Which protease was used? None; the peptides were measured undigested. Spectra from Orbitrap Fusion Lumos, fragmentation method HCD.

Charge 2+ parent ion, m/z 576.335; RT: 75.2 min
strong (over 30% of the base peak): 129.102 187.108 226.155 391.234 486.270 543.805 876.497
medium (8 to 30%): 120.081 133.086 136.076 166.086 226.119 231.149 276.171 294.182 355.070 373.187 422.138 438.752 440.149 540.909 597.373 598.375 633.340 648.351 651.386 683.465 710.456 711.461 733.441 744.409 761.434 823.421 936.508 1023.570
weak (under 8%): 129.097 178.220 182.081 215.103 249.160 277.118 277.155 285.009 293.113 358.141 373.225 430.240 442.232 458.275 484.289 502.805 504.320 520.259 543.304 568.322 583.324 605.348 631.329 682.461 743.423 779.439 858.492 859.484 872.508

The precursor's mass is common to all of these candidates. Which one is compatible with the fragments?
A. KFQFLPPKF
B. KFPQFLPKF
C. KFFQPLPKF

Candidate B.

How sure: 0.99
Explained peaks: 876.497 = y7; 486.270 = int PQFL; 391.234 = y3; 373.187 = int FPQ; 120.081 = Imm-F; 438.752 = y7(2+); 761.434 = b6; 1023.570 = y8; 166.086 = y1; 276.171 = b2; 294.182 = y2; 648.351 = b5; 651.386 = y5; 744.409 = b6-NH3; 733.441 = a6; 858.492 = b7; 583.324 = int PQFLP; 779.439 = y6; 743.423 = b6-H2O; 631.329 = b5-NH3; 504.320 = y4; 373.225 = b3; 277.155 = y2-NH3; 520.259 = int FPQF; 430.240 = y7-NH3(2+)